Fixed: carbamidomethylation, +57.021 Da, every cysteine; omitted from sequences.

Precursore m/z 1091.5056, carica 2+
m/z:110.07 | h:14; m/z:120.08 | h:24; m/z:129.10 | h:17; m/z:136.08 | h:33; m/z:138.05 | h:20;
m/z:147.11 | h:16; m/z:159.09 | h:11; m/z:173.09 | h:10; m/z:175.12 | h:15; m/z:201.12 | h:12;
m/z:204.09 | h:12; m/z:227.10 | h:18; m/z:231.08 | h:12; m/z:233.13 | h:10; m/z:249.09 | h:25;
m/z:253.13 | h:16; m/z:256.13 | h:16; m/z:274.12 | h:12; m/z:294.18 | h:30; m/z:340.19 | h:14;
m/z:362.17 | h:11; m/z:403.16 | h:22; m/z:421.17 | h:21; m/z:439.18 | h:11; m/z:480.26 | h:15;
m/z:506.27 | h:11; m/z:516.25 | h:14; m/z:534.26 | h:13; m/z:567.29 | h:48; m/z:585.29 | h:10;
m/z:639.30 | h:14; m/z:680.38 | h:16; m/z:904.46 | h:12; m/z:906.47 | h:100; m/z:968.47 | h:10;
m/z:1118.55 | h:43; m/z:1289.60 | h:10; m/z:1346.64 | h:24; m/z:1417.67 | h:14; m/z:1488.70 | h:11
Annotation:
- imm F, 120.08
- y1-H2O+, 129.10
- y1+, 147.11
- imm W, 159.09
- b2+, 173.09
- IS internal, 201.12
- PE internal, 227.10
- TM(ox)-H2O internal, 231.08
- TM(ox) internal, 249.09
- b3-H2O+, 256.13
- SW internal, 274.12
- y2+, 294.18
- PEI internal, 340.19
- TM(ox)L internal, 362.17
- b4-H2O+, 403.16
- b4+, 421.17
- PDPE internal, 439.18
- y3+, 480.26
- b5-H2O+, 516.25
- b5+, 534.26
- y4+, 567.29
- PDPEIS internal, 639.30
- y5+, 680.38
- y7+, 906.47
- y9+, 1118.55
- y11+, 1289.60
- y12+, 1346.64
- y13+, 1417.67
- y14+, 1488.70
Ranked matches: {"TATM(ox)LCAAGGNPDPEISWFK": 0.99}
Molecular formula: C95H144N24O31S2
Precursor error: +4.4 ppm
Share of listed intensity explained: 79%
Species: Homo sapiens
Observed mass: 2180.997 Da
Residues the ladder does not order: T1-A2, T3-M4, G10-N11, P12-D13, P14-E15

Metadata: Sample source (organism): Homo sapiens. Experimental condition: material: breast tumour tissue (FFPE) spiked with super-SILAC mix. Enzyme used for proteolysis: trypsin. Precursors were fragmented using HCD.